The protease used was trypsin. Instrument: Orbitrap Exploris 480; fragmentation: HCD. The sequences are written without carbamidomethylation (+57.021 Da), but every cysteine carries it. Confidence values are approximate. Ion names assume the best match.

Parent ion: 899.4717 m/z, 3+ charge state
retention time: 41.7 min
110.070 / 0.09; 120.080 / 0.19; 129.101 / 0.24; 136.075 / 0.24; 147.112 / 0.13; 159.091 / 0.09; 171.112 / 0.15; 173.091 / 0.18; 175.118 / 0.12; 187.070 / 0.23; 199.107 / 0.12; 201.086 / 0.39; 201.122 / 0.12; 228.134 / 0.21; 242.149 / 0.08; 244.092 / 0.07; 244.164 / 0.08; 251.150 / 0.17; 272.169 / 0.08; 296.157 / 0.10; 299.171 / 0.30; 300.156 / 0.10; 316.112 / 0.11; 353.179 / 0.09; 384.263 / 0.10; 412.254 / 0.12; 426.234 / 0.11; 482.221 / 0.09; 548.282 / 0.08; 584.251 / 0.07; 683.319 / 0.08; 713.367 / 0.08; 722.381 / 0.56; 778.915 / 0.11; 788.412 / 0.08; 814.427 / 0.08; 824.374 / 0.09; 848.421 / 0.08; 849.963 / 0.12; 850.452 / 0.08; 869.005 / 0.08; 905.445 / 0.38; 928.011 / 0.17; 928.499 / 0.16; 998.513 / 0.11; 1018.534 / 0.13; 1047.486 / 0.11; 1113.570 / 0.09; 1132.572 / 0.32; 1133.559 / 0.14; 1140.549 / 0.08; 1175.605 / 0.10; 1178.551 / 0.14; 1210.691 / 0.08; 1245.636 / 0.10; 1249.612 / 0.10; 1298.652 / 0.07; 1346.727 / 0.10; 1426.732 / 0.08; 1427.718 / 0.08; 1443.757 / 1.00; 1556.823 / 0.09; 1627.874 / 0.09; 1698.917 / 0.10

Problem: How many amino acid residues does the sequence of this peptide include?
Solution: Residues: 26.

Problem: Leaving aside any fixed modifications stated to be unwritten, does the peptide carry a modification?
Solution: The answer is no.

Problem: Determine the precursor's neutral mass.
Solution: A neutral mass of 2695.393 Da follows from (m/z − 1.00728) × 3.

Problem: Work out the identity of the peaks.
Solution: {"y(1)": 147.112, "y(4)": 548.282, "y(7)": 848.421, "y(8)": 905.445, "y(9)": 1018.534, "y(10)": 1132.572, "y(13)": 1443.757, "y(13) 2+": 722.381, "y(14)": 1556.823, "y(14) 2+": 778.915, "y(15)": 1627.874, "y(16)": 1698.917, "y(16) 2+": 849.963, "y(18) 2+": 928.011, "b(2)": 201.086, "b(12)": 1140.549, "y(1)-H2O": 129.101, "y(13)-NH3": 1426.732, "y(13)-H2O 2+": 713.367, "b(3)-H2O": 296.157, "b(4)-H2O": 353.179, "b(5)-H2O": 482.221, "b(8)-H2O": 824.374, "a(2)": 173.091, "LG internal": 171.112, "GE internal": 187.070, "PT internal": 199.107, "IN internal": 228.134, "QL internal": 242.149, "EN internal": 244.092, "GVAA internal": 299.171, "LGE internal": 300.156, "GEE internal": 316.112, "PTIN internal": 426.234}

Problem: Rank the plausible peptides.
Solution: EALGEENVGVAALPTINIGGKDCQLK
Reliability: 99%

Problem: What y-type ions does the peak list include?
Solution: y1, y4, y7, y8, y9, y10, y13, y14, y15, y16 and y18.

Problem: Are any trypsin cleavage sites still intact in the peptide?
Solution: Cleavage did not occur after K21; the total is 1.

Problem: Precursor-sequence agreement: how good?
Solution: Calculated m/z 899.4690 implies an error of +3.0 ppm.